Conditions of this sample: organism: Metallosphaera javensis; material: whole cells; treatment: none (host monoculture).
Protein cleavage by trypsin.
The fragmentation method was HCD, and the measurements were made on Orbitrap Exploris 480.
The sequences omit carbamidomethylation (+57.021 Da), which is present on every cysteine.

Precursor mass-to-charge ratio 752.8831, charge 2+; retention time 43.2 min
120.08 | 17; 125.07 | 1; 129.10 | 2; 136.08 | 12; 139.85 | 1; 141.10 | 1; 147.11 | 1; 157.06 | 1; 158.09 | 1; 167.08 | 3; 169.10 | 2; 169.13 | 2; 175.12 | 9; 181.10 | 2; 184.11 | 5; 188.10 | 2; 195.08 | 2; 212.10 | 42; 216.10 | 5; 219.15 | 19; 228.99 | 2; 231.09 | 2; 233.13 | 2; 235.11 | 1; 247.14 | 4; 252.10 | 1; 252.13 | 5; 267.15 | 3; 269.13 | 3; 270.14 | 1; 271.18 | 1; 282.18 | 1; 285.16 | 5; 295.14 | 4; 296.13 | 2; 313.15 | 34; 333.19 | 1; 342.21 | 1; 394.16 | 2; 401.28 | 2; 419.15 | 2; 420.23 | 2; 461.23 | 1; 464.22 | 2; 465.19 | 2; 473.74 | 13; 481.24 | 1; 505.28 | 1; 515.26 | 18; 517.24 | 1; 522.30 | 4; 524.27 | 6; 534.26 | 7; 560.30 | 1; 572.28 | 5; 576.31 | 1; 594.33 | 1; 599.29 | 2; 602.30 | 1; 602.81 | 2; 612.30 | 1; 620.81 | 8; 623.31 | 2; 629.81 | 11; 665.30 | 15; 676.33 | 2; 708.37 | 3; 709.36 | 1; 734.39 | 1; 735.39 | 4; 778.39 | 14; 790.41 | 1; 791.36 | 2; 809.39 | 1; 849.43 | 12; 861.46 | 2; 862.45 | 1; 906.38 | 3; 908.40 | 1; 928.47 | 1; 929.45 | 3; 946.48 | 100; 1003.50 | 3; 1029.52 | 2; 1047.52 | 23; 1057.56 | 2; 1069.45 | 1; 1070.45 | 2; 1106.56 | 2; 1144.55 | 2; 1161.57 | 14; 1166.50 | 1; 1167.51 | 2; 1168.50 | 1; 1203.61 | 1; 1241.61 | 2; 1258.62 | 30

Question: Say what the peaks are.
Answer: 120.08 is imm(F), 141.10 is internal-PA-CO, 158.09 is y1-NH3, 169.10 is internal-PA, 175.12 is y1, 184.11 is internal-PN-CO, 188.10 is internal-NT-CO, 212.10 is internal-PN, 216.10 is internal-NT, 219.15 is a2, 247.14 is b2, 252.13 is internal-TPA-H2O, 270.14 is internal-TPA, 282.18 is internal-PAL, 295.14 is internal-PNT-H2O, 313.15 is internal-PNT, 333.19 is y3, 473.74 is y9²⁺, 481.24 is internal-PNTPA, 515.26 is y10-H2O²⁺, 517.24 is y5-NH3, 524.27 is y10²⁺, 534.26 is y5, 572.28 is y11-H2O²⁺, 594.33 is internal-PNTPAL, 620.81 is y12-H2O²⁺, 629.81 is y12²⁺, 665.30 is y6, 709.36 is b7-H2O, 778.39 is y7, 849.43 is y8, 928.47 is y9-H2O, 929.45 is y9-NH3, 946.48 is y9, 1029.52 is y10-H2O, 1047.52 is y10, 1144.55 is y11-NH3, 1161.57 is y11, 1258.62 is y12

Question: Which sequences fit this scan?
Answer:
  FVPNTPALMNSGTR | near certain, 99%